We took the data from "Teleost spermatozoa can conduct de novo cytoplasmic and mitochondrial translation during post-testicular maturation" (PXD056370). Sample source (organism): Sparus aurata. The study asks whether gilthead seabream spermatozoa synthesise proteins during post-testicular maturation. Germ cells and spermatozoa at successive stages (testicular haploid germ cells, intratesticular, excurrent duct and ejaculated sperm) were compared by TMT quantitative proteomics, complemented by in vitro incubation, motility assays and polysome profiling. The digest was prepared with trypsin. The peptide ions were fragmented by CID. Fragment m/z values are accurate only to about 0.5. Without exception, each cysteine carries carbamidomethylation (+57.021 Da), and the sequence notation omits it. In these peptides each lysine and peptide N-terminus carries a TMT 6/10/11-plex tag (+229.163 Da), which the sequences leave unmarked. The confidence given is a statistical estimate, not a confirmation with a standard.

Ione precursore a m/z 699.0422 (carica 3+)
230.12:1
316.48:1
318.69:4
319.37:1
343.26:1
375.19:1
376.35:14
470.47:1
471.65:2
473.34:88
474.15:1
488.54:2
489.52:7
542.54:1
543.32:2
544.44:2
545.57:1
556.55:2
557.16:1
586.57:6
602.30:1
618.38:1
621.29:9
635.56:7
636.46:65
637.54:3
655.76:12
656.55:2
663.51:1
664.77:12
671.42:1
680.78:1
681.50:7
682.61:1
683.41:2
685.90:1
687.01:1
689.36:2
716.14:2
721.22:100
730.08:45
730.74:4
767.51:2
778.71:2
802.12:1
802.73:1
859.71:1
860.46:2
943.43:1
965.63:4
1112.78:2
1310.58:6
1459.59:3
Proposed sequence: ISATSIYFESMPYK, confident
Molecular formula: C92[13C]8H153N17[15N]2O27S
Precursor error: -3.1 ppm
Explained intensity: 80%
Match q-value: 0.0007
Organism: Sparus aurata
Order taken from the database: I1-Y7, F8-E9, P12-Y13
Labelled peaks:
mz,ion
318.69,y3++
376.35,y1
473.34,a3
621.29,b9++
636.46,y3
637.54,y3 iso1
655.76,b10-H2O++
664.77,b10++
721.22,b11-H2O++
730.08,b11++
860.46,b13++
965.63,b7